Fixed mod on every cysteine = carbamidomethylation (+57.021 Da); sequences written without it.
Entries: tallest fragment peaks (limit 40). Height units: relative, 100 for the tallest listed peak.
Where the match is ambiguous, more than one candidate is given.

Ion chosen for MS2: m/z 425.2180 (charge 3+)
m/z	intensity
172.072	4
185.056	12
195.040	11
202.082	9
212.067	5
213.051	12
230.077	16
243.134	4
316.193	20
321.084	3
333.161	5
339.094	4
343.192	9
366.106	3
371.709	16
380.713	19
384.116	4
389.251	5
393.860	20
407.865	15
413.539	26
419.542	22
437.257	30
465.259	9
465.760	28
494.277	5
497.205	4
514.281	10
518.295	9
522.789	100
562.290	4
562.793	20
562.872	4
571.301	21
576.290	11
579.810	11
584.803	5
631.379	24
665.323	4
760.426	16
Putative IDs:
* DNGNIELENKK (confident, 99%)
Formula: C52H88N16O21; Monoisotopic mass: 1272.6310 Da; Share of listed intensity explained: 66%; Cleavages seen: 8 of 10; Source protein: Ubiquitin carboxyl-terminal hydrolase 16 (USP16, Q9Y5T5); Location: 153-163; Organism: Homo sapiens; Measured neutral mass: 1272.632 Da
Peak annotations:
| m/z | ion |
|---|---|
| 172.072 | NG internal |
| 202.082 | a2 |
| 212.067 | b2-H2O |
| 213.051 | b2-NH3 |
| 230.077 | b2 |
| 243.134 | IE internal |
| 316.193 | y5++ |
| 371.709 | y6-H2O++ |
| 380.713 | y6++ |
| 384.116 | b4-NH3 |
| 389.251 | y3 |
| 419.542 | precursor-NH3+++ |
| 437.257 | y7++ |
| 494.277 | y8++ |
| 497.205 | b5-NH3 |
| 514.281 | y9-NH3++ |
| 518.295 | y4 |
| 522.789 | y9++ |
| 571.301 | y10-NH3++ |
| 579.810 | y10++ |
| 631.379 | y5 |
| 760.426 | y6 |

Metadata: This sample is of Homo sapiens origin. Digestion: trypsin. Peptides were fragmented with HCD.